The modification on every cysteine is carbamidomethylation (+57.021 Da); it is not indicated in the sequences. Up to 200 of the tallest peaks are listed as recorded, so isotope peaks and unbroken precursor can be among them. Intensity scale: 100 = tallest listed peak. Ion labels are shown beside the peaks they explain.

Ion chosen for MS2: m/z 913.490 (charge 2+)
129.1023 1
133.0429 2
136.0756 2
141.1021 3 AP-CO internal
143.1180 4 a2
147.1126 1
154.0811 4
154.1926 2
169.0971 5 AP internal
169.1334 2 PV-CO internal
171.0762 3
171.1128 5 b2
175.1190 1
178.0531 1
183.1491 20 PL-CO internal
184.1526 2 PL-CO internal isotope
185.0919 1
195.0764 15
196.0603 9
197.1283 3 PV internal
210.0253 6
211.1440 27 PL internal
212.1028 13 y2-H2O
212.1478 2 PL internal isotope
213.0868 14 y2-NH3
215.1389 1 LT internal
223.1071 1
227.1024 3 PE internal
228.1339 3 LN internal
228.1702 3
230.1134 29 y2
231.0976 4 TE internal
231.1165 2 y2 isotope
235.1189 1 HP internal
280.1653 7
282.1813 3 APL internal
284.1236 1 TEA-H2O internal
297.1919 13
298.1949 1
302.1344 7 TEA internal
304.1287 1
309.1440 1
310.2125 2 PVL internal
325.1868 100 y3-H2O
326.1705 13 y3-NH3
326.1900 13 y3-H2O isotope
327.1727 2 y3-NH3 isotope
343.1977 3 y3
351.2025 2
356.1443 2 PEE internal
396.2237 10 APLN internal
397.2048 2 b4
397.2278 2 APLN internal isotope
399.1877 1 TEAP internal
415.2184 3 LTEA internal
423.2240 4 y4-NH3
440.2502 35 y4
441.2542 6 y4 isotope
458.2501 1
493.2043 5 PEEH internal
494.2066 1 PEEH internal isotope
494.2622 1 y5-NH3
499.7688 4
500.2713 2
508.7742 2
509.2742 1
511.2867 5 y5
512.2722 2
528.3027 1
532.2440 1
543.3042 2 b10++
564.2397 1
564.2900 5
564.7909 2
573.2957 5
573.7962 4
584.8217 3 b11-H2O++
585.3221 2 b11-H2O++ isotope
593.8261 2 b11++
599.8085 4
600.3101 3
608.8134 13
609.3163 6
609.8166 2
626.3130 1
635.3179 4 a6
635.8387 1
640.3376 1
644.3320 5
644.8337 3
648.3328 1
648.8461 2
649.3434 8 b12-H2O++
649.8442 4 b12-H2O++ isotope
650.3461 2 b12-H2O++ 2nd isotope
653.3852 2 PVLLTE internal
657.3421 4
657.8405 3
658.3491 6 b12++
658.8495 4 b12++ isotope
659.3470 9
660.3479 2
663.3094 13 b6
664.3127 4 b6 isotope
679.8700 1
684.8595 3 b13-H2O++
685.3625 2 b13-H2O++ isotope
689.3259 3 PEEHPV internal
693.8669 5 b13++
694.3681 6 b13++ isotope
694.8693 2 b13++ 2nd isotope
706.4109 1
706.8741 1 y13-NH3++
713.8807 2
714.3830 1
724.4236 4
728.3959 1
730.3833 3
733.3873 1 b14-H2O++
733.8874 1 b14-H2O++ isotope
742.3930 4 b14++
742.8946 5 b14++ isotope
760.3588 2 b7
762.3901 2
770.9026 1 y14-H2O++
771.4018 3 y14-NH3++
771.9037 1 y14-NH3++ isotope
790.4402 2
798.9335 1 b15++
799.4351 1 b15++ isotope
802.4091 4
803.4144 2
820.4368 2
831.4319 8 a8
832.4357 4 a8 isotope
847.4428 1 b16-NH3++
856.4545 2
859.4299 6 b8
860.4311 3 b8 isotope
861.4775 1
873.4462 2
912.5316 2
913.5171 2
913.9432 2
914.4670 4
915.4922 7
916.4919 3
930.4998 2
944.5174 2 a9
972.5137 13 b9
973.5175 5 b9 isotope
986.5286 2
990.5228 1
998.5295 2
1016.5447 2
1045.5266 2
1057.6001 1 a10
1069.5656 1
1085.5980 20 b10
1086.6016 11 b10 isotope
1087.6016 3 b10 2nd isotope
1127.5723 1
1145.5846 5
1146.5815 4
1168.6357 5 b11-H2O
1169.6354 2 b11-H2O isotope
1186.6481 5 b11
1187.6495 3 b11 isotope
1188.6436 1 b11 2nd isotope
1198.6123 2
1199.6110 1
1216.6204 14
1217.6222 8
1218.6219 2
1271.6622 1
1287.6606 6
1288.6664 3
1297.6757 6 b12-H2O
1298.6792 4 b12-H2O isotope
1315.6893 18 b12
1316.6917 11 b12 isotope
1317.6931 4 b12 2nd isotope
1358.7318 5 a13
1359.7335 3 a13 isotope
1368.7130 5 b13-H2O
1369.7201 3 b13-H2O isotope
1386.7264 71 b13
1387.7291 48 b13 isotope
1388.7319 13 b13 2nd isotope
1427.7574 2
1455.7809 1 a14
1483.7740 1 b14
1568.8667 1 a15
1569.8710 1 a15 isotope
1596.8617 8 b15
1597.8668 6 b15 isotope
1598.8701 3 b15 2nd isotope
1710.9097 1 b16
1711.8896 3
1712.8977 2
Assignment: VAPEEHPVLLTEAPLNP
ID confidence: 0.99
Competing matches: none
PTMs: none
Monoisotopic mass: 1824.9622 Da
Bonds covered: 13 of 16
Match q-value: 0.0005
Observed mass: 1824.965 Da
Specificity: one end was not made by the enzyme
Order not shown by the fragments: V1-A2, P3-E4, E5-H6

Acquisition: The specimen is from Porites lobata. Recorded for this sample: material: coral fragment; extract: host S9 post-mitochondrial protein fraction, tryptic digest. enzyme=trypsin. The peptide ions were fragmented by HCD; the mass spectrometer was Q Exactive.